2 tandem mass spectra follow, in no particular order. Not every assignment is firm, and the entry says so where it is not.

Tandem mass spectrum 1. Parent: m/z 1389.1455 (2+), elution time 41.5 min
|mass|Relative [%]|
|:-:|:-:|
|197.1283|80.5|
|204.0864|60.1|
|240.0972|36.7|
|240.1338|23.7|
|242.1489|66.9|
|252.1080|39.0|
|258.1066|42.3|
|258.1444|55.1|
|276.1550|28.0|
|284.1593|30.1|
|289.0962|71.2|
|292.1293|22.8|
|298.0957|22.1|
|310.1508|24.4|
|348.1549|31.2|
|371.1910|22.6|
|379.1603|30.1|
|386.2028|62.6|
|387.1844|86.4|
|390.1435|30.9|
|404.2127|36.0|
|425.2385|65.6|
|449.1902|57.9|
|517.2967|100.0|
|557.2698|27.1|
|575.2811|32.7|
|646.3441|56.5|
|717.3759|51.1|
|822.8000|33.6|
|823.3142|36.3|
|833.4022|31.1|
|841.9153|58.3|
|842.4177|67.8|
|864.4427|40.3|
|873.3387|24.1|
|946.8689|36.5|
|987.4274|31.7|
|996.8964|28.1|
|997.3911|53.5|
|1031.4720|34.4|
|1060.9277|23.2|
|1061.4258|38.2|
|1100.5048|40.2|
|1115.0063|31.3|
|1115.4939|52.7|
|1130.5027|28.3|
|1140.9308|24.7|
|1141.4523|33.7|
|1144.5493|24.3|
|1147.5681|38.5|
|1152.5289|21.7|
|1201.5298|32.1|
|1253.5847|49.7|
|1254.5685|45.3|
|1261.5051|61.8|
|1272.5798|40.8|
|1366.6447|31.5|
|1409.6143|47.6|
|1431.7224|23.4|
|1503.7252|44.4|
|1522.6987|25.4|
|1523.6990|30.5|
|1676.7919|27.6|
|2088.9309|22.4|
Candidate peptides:
* AGYSPVIDC(+57.02)HTAHITC(+57.02)QFAELQEK as its M+2 isotope | 0.99
Neutral mass: 2776.276 Da (M+2 peak)
Ion assignments:
* 276.16 = y2 +EK
* 404.21 = y3 +Q
* 517.30 = y4 +L
* 646.34 = y5 +E
* 717.38 = y6 +A
* 864.44 = y7 +F
* 1152.53 = y9 +C(+57.02)Q
* 1253.58 = y10 +T
* 1366.64 = y11 +I
* 1503.73 = y12 +H
* 292.13 = b3 +AGY
* 379.16 = b4 +S
* 575.28 = b6 +PV
* 1201.53 = b11
* 1272.58 = b12 +A
* 1409.61 = b13 +H
* 1522.70 = b14 +I
* 258.14 = y2-H2O
* 386.20 = y3-H2O
* 387.18 = y3-NH3
* 557.27 = b6-H2O
* 1254.57 = b12-H2O
* 284.16 = internal-SPV
* 310.15 = internal-HTA
* 348.15 = internal-YSP
* 371.19 = internal-ELQ
* 390.14 = internal-TC(+57.02)Q
* 425.24 = internal-PVID
* 1523.70 = b14+i

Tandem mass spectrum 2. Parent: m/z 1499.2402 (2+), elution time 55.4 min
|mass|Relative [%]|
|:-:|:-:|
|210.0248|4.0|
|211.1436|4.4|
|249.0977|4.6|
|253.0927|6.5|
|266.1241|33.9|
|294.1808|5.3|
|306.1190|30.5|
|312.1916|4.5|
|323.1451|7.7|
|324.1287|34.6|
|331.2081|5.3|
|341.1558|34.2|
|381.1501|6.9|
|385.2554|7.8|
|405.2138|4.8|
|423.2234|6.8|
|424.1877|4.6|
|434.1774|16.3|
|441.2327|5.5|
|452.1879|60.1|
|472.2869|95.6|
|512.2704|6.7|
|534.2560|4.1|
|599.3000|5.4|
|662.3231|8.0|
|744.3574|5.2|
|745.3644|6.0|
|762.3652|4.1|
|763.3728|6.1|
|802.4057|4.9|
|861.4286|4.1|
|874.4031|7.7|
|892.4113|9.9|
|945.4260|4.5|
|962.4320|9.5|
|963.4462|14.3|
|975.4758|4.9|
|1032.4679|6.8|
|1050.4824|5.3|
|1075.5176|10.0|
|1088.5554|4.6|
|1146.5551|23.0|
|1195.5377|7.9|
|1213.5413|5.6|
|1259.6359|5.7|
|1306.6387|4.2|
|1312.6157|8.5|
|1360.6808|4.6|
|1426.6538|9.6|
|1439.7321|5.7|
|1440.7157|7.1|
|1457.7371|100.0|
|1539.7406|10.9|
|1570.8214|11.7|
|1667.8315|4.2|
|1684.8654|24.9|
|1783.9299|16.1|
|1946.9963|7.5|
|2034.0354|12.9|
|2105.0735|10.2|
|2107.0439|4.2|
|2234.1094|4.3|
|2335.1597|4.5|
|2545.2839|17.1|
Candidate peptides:
* ADHQPITEASYVNIPTIALC(+57.02)NTDSPLR as its M+1 isotope | 0.35
* ADHQPLTEASYVNIPTIALC(+57.02)NTDSPLR as its M+1 isotope | 0.30
* ADHQPLTEASYVNLPTIALC(+57.02)NTDSPLR as its M+1 isotope | 0.30
The I/L forms fit the peaks equally well.
Neutral mass: 2996.466 Da (M+1 peak)
Ion assignments for the first candidate:
* 385.26 = y3 +PLR
* 472.29 = y4 +S
* 802.41 = y7 +NTD
* 962.43 = y8 +C(+57.02)
* 1075.52 = y9 +L
* 1146.56 = y10 +A
* 1259.64 = y11 +I
* 1360.68 = y12 +T
* 1457.74 = y13 +P
* 1570.82 = y14 +I
* 1684.87 = y15 +N
* 1783.93 = y16 +V
* 1947.00 = y17 +Y
* 2034.04 = y18 +S
* 2105.07 = y19 +A
* 2234.11 = y20 +E
* 2335.16 = y21 +T
* 2545.28 = y23 +PI
* 324.13 = b3 +ADH
* 452.19 = b4 +Q
* 662.32 = b6 +PI
* 763.37 = b7 +T
* 892.41 = b8 +E
* 963.45 = b9 +A
* 1050.48 = b10 +S
* 1213.54 = b11 +Y
* 1312.62 = b12 +V
* 1426.65 = b13 +N
* 1539.74 = b14 +I
* 1439.73 = y13-H2O
* 1440.72 = y13-NH3
* 1667.83 = y15-NH3
* 306.12 = b3-H2O
* 434.18 = b4-H2O
* 745.36 = b7-H2O
* 874.40 = b8-H2O
* 1032.47 = b10-H2O
* 1195.54 = b11-H2O
* 211.14 = internal-PI
* 253.09 = internal-DH
* 266.12 = internal-HQ
* 294.18 = internal-PIT-H2O
* 312.19 = internal-PIT
* 381.15 = internal-DHQ
* 441.23 = internal-PITE
* 512.27 = internal-PITEA
* 599.30 = internal-PITEAS

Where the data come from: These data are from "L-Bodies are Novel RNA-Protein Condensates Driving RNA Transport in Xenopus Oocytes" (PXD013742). The sample was taken from Xenopus laevis. The study isolates L-bodies, RNA-protein condensates involved in RNA localization in Xenopus oocytes, and characterizes their proteome. Cross-linked stage II oocyte lysate was separated by size-exclusion chromatography, and void-volume fraction pools were immunoprecipitated with antibodies against an hnRNP protein or Staufen, or with control IgG, for LC-MS/MS. Formaldehyde cross-linked oocyte lysate, Sephacryl S400 size-exclusion, immunoprecipitation of void fractions, tryptic digestion, C18 Sep-Pak desalting; 90 min reversed-phase C18 gradient on Agilent 1200 HPLC with Q Exactive Plus. Protease: trypsin.